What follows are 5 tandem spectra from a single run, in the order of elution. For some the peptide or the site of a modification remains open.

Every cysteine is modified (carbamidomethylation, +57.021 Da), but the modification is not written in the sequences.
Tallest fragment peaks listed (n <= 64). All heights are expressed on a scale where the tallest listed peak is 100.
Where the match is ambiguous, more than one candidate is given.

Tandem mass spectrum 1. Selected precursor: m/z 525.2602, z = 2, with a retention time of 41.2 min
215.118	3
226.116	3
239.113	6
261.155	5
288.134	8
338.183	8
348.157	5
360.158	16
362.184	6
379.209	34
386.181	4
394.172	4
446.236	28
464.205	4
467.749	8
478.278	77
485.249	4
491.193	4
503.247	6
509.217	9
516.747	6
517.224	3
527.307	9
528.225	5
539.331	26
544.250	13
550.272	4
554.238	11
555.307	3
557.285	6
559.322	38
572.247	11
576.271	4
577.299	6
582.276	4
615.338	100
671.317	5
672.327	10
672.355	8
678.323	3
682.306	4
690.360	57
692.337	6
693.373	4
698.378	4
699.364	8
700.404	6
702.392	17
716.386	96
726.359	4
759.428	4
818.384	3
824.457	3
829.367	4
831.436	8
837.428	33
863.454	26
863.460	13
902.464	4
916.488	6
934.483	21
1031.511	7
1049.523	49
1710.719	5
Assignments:
mz,ion
379.209,y3 +FGR
478.278,y4 +V
615.338,y5 +H
716.386,y6 +T
863.454,y7 +F
934.483,y8 +A
467.749,y8++
572.247,b5
671.317,b6 +V
818.384,b7 +F
362.184,y3-NH3
698.378,y6-H2O
699.364,y6-NH3
916.488,y8-H2O
554.238,b5-H2O
544.250,a5
516.747,p-NH3++
1049.523,p
239.113,int(TH)
338.183,int(THV)
386.181,int(FTH)
485.249,int(FTHV)
Potential peptides:
1. DAFTHVFGR (prob. 99%)

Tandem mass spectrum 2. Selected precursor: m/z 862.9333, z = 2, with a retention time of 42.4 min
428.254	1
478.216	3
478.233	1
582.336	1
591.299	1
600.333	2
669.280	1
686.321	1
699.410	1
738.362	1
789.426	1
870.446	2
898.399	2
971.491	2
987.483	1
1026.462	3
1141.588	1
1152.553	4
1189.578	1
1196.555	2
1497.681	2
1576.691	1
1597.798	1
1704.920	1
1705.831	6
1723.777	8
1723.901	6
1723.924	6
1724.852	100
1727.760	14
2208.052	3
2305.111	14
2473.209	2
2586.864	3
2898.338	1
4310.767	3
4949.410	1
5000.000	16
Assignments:
mz,ion
478.216,y4
591.299,y5 +I
738.362,y6 +F
898.399,y7 +C
1026.462,y8 +Q
1196.555,y10 +AV
1497.681,y13 +AET
428.254,b4
600.333,b6 +TA
699.410,b7 +V
987.483,b9 +QC
1724.852,p
Potential peptides:
1. KVAETAVQCFITDDK (prob. 90%)

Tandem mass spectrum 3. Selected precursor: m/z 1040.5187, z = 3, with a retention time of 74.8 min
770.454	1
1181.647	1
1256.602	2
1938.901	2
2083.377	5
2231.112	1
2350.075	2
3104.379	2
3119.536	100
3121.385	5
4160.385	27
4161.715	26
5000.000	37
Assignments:
mz,ion
770.454,y6
1256.602,b11
1938.901,b17
2350.075,b20 +PKW
Potential peptides:
1. RGYALVDDTHQPQIDNDPKWPWIINK (prob. 60%)

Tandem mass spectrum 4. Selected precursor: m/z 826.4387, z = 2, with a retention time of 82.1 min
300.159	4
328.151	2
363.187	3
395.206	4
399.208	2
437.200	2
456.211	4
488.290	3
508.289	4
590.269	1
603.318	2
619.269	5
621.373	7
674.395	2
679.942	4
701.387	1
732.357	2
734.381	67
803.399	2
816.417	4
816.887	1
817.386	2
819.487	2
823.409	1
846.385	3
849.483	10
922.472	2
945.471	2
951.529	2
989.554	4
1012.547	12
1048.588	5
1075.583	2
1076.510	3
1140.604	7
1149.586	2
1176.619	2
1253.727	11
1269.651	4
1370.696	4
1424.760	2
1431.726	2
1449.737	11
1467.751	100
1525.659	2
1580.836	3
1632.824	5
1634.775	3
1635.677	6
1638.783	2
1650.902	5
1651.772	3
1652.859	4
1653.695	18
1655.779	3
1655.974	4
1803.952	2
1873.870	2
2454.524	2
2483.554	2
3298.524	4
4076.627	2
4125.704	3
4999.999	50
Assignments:
mz,ion
395.206,y3 +YGR
508.289,y4 +L
621.373,y5 +L
849.483,y7 +ID
1012.547,y8 +Y
1140.604,y9 +Q
1269.651,y10 +E
1370.696,y11 +T
1467.751,y12 +P
734.381,y12++
1580.836,y13 +L
803.399,b7
1449.737,y12-H2O
328.151,int(PTE)
456.211,int(PTEQ)
619.269,int(PTEQY)
732.357,int(PTEQYI)
Potential peptides:
1. ALPTEQYIDLLYGR (prob. 99%)

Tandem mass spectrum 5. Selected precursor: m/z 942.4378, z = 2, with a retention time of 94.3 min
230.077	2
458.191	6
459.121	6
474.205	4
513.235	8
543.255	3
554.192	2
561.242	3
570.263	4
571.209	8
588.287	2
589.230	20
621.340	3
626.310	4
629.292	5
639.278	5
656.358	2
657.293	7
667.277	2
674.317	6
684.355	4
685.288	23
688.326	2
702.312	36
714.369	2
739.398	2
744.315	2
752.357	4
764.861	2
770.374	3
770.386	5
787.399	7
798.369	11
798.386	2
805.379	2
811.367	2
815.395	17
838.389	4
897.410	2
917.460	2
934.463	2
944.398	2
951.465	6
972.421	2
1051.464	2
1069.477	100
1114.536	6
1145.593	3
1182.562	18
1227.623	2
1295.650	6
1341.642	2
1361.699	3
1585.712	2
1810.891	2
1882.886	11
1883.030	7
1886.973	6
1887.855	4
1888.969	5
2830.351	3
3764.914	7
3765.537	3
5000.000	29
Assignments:
mz,ion
629.292,y4
744.315,y5 +D
972.421,y7 +LD
1069.477,y8 +P
1182.562,y9 +I
1295.650,y10 +L
458.191,b4
589.230,b5 +M
702.312,b6 +L
815.395,b7 +I
1051.464,y8-H2O
685.288,b6-NH3
798.369,b7-NH3
674.317,a6
787.399,a7
230.077,int(DN)
474.205,int(NDML)
Potential peptides:
1. LDNDMLIPLDDFCFR (prob. 99%)

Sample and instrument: The material is from Adineta vaga. Experimental condition: material: whole animal soluble protein extract. The enzyme used for digestion was trypsin. The peptides were measured on timsTOF Pro.